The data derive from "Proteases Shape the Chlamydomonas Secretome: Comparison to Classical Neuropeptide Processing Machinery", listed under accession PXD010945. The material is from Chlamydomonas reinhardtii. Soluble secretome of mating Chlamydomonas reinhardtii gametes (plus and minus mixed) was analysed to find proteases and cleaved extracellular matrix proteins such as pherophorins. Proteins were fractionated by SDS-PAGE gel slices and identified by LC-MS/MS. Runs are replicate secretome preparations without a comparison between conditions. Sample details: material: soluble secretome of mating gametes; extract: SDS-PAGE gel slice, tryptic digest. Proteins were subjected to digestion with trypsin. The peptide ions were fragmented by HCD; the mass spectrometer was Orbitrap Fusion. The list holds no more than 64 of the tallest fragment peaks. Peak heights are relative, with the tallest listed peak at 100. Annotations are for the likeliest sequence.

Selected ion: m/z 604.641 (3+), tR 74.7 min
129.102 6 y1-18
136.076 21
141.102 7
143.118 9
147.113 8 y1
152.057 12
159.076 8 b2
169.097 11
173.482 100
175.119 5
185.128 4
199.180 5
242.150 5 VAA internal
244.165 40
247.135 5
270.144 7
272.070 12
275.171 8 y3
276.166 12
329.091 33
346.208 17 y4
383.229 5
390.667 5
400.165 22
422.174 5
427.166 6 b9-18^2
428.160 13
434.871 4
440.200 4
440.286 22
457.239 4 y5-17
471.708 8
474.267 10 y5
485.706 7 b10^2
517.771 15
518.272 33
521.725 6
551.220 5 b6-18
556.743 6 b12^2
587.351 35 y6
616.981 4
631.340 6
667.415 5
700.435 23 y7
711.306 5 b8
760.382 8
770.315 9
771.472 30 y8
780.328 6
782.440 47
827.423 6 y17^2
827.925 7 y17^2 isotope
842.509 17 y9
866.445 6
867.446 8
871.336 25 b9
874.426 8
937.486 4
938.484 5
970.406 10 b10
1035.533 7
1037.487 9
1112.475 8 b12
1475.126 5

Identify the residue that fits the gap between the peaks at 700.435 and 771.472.
The step is 71.037; alanine (A) has residue mass 71.037 and matches it.

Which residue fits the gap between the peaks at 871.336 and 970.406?
Gap: 99.070 | Match: valine (V) | Residue mass: 99.068

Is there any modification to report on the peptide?
Yes. Modification(s): carbamidomethylation on C9.

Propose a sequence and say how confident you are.
ASSEGHAAC(cam)VAALLQAGAK
How sure: 0.99
Looks chimeric with: GLYNEDDILR [z=2] - 175.119 y1, 631.340 y5, 760.382 y6, 874.426 y7, 1037.487 y8